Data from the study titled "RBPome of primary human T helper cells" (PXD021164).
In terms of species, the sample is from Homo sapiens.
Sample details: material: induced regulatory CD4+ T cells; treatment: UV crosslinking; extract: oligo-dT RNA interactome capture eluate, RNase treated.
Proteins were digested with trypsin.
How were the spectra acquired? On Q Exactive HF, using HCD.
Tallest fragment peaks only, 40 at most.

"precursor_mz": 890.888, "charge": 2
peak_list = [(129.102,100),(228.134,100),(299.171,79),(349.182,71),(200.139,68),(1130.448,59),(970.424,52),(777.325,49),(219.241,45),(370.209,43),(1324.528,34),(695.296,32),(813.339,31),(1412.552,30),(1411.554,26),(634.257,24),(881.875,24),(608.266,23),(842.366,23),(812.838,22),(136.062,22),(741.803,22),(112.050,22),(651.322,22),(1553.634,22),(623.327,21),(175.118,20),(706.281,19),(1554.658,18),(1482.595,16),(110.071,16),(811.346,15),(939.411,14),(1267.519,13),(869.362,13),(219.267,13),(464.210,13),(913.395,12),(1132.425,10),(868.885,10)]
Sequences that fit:
#1 (+57.02)-VAAASGHC(+57.02)GAFSGSDSSR (85%)
Modifications: carbamidomethylation on the N-terminus and carbamidomethylation on C8
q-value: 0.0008
From protein: Constitutive coactivator of PPAR-gamma-like protein 1 (FAM120A, Q9NZB2)
Organism: Homo sapiens
Precursor neutral mass: 1779.761 Da
Order not shown by the fragments: G13-S14
Interpreted peaks: 175.118 y1 | 349.182 y3 | 464.210 y4 | 608.266 y6 | 695.296 y7 | 842.366 y8 | 913.395 y9 | 970.424 y10 | 1130.448 y11 | 1267.519 y12 | 634.257 y12^2+ | 1324.528 y13 | 1411.554 y14 | 706.281 y14^2+ | 1482.595 y15 | 741.803 y15^2+ | 1553.634 y16 | 777.325 y16^2+ | 812.838 y17^2+ | 228.134 b2 | 299.171 b3 | 370.209 b4 | 651.322 b7 | 811.346 b8 | 939.411 b10 | 129.102 a1 | 200.139 a2 | 623.327 a7 | 881.875 precursor-18^2+ | 110.071 immonium H | 813.339 y17^2+ isotope | 1412.552 y14 isotope